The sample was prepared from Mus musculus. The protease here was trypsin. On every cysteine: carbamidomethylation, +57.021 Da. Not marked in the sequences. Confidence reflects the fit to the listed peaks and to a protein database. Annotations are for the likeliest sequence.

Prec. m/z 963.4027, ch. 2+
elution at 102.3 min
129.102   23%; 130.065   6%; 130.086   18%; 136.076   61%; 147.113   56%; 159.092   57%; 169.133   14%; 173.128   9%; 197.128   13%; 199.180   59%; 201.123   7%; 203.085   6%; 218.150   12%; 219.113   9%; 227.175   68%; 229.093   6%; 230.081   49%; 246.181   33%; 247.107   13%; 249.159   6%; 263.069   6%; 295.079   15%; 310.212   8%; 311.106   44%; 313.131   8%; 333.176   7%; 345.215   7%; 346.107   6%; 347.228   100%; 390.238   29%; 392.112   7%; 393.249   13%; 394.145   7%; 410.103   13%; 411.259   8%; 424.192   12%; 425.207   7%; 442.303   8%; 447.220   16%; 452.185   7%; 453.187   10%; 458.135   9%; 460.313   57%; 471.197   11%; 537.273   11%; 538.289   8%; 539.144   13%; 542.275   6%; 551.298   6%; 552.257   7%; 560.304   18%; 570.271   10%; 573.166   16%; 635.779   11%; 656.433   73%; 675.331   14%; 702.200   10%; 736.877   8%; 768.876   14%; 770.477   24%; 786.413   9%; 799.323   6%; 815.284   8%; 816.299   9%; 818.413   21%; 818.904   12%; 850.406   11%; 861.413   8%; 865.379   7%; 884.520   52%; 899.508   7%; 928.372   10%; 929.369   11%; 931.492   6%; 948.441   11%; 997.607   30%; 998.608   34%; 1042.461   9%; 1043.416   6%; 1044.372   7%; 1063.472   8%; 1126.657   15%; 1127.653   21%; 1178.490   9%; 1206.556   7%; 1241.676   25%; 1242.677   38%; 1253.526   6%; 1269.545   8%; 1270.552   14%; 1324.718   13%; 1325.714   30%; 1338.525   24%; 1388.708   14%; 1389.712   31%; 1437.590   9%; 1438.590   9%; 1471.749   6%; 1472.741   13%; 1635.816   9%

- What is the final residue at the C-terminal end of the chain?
  Lysine, K.

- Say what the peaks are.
  147.11 y1
218.15 y2
333.18 y3
447.22 y4
560.30 y5
675.33 y6
861.41 y7
948.44 y8
1063.47 y9
1178.49 y10
1338.53 y11
1437.59 y12
129.10 y1-H2O
130.09 y1-NH3
201.12 y2-NH3
313.13 b3-H2O
471.20 b5-H2O
570.27 b6-H2O
159.09 imm W
1438.59 y12 isotope

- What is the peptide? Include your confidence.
  GSWGTVCDDSWDLNDAK [99%]
Probably mixed in: ILYM[Oxidation]M[Oxidation]DEINNPVLTVK (2+), giving b2 227.18, y2 246.18, y3 347.23, b3 390.24, y4 460.31, b4 537.27, y6 656.43, y7 770.48, y8 884.52, y9 997.61, y11 1241.68, b10 1269.55, y12 1388.71